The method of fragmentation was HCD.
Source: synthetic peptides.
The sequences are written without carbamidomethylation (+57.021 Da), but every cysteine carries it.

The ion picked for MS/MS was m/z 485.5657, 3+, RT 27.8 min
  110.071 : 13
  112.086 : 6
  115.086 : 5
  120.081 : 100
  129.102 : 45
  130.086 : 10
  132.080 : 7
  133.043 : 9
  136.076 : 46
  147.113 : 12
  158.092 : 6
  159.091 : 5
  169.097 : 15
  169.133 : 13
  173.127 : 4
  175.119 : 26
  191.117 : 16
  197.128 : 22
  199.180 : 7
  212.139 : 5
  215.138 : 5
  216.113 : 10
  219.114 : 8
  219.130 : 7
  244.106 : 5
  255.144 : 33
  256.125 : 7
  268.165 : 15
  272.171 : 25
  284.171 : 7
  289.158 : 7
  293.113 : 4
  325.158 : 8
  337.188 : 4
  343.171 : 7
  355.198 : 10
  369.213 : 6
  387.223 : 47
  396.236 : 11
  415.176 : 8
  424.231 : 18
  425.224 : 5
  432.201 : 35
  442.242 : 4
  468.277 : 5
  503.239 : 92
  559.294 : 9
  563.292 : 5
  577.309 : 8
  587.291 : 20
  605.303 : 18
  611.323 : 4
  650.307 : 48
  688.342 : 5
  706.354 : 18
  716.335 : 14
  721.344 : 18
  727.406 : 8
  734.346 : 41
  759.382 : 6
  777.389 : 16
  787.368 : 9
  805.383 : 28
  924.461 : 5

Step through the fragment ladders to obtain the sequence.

From precursor m/z 485.5657 and charge 3+, the neutral mass comes to 1453.675 Da.

y ladder from the C-terminus, baseline water + proton = 19.018:
y1 175.119: +156.101 = R
y2 272.171: +97.052 = P
y3 432.201: +160.030 = C(+57.02)
y4 503.239: +71.038 = A
y5 650.307: +147.068 = F
y6 721.344: +71.037 = A
Interval from the last y ion to the full peptide (MH+): 733.34 = a gap that this step does not resolve

The b series is read from the N-terminus and starts from a proton (1.007):
b? 343.171: +342.164 = a gap that may be R + W (this step gives no order)
b? 442.242: +99.071 = V
b? 605.303: +163.061 = Y
b? 734.346: +129.043 = E
b? 805.383: +71.037 = A

Putting the steps together: [342.164]VYEAFACPR. This is not a full sequence.

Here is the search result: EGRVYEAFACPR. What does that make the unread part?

Gap 342.164 -> EGR (342.165)
Peptide mass: 1453.677 Da (calculated).

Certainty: firm
Fragment ions:
112.09 immonium R-NH3
120.08 immonium F
133.04 immonium C(cam)
136.08 immonium Y
158.09 y1-NH3
175.12 y1
191.12 int. AF-CO
219.11 int. AF
255.14 y2-NH3
272.17 y2
293.11 int. YE
325.16 b3-H2O
343.17 b3
415.18 y3-NH3
424.23 b4-H2O
432.20 y3
442.24 b4
503.24 y4
577.31 a5
587.29 b5-H2O
605.30 b5
650.31 y5
706.35 a6
716.34 b6-H2O
721.34 y6
734.35 b6
777.39 a7
787.37 b7-H2O
805.38 b7